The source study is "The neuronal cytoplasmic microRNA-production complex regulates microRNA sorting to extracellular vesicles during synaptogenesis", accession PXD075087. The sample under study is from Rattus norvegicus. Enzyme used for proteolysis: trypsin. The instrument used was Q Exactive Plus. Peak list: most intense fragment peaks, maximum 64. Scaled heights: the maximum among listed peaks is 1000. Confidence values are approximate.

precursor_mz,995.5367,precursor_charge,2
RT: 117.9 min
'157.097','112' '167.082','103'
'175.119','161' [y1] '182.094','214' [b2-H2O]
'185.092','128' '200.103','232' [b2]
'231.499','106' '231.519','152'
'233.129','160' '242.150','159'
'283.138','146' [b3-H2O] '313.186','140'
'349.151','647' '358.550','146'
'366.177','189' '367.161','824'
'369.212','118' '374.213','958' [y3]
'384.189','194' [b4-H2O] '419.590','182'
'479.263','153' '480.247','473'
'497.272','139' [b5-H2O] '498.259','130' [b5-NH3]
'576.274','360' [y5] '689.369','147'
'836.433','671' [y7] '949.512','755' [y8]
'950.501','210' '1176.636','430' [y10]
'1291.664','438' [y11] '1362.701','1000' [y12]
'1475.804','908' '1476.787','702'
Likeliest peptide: QATTIIADNIIFLSDQAR
Conf.: 99%
Molecular formula: C87H144N24O29 | Precursor error: +2.9 ppm | Intensity explained: 50% | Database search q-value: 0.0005 | Protein: Single-stranded DNA-binding protein, mitochondrial (Ssbp1, P28042) | Location: 128-145 | Taxon: Rattus norvegicus | Observed mass: 1989.059 Da | Order taken from the database: Q1-A2, T3-I6, N9-I10, F12-L13, S14-D15, Q16-A17